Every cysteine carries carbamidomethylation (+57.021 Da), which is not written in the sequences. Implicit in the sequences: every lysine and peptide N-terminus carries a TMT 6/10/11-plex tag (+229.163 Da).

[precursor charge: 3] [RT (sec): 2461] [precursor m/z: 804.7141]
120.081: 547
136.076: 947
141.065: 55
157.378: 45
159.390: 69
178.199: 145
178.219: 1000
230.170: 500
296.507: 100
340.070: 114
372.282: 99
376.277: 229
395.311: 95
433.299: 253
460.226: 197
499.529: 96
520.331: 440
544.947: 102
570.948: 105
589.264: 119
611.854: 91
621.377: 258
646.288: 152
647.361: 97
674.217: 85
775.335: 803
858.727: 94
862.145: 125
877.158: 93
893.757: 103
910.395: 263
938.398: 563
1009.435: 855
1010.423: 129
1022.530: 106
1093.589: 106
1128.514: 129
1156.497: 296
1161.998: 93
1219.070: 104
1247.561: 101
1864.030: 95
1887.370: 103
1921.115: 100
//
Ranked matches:
#1 DDEGEYAFYAGENTTSGK - 99%
Modifications: only the fixed ones; Elemental formula: C99[13C]8H156N22[15N]2O39; Calculated mass: 2411.1171 Da; Error: +1.4 ppm; Explained intensity: 63%; Backbone bonds with an ion: 12 of 17; Protein: Titin (Ttn, A2ASS6); Position in protein: 2603-2620; Taxon: Mus musculus; Measured neutral mass: 2411.120 Da; Order not shown by the fragments: D1-D2, Y9-A10, G11-T14
Peak annotations: 120.081 (imm. F) | 136.076 (imm. Y) | 230.170 (cleaved tag) | 376.277 (y_1) | 433.299 (y_2) | 460.226 (b_2) | 520.331 (y_3) | 589.264 (b_3) | 621.377 (y_4) | 646.288 (b_4) | 775.335 (b_5) | 938.398 (b_6) | 1009.435 (b_7) | 1022.530 (y_8) | 1128.514 (a_8) | 1156.497 (b_8)

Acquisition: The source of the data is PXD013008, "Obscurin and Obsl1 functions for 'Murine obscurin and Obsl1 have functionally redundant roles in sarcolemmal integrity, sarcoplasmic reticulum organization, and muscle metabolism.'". Species sampled: Mus musculus. Digestion protease: trypsin. Spectra from LTQ Orbitrap Elite, fragmentation method HCD.